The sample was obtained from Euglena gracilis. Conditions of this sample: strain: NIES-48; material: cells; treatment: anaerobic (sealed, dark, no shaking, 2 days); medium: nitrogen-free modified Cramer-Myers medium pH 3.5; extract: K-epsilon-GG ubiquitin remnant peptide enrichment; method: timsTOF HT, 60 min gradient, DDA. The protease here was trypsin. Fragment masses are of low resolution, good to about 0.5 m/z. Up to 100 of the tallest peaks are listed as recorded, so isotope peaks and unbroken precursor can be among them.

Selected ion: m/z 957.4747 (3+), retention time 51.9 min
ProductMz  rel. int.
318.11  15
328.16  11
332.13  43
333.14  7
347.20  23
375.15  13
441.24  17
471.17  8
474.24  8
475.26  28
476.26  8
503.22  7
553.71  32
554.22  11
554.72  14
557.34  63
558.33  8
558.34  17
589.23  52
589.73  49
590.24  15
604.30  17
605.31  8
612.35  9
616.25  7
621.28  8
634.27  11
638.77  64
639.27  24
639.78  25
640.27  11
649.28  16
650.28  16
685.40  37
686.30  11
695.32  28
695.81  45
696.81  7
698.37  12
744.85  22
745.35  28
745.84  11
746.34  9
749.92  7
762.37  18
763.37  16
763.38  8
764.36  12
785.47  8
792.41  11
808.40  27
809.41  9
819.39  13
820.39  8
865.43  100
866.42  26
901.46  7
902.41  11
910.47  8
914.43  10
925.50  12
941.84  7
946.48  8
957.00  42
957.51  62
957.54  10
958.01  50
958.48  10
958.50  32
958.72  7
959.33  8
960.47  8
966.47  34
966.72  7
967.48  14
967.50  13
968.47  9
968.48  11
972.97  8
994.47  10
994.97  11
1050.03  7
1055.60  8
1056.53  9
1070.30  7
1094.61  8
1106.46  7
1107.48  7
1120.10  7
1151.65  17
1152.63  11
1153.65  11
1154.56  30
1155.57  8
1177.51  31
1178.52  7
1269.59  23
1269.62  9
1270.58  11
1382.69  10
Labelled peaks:
347.20 → y3+
375.15 → b3+
475.26 → y5+
553.71 → b11++
589.23 → b12++
604.30 → y6+
605.31 → y6+ M+1
616.25 → b6-H2O+
634.27 → b6+
638.77 → b13++
695.81 → b14++
745.35 → b15++
792.41 → b16-H2O++
808.40 → y8+
809.41 → y8+ M+1
865.43 → y9+
866.42 → y9+ M+1
902.41 → b9-H2O+ or b18++
966.47 → y10+
994.47 → b20-H2O++
1106.46 → b11+
1154.56 → y12+
1155.57 → y12+ M+1
1177.51 → b12+
1178.52 → b12+ M+1
1269.59 → y13+
1382.69 → y14+
Proposed peptide: NM[Oxidation]ITGTSQADAAVLVIDSTTGGFEAGISK
Assignment confidence: very strong, 98%
Chemical formula: C121H200N32O46S | Calculated monoisotopic mass: 2869.4015 Da | Precursor error: +0.3 ppm | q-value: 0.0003 | Observed mass: 2869.402 Da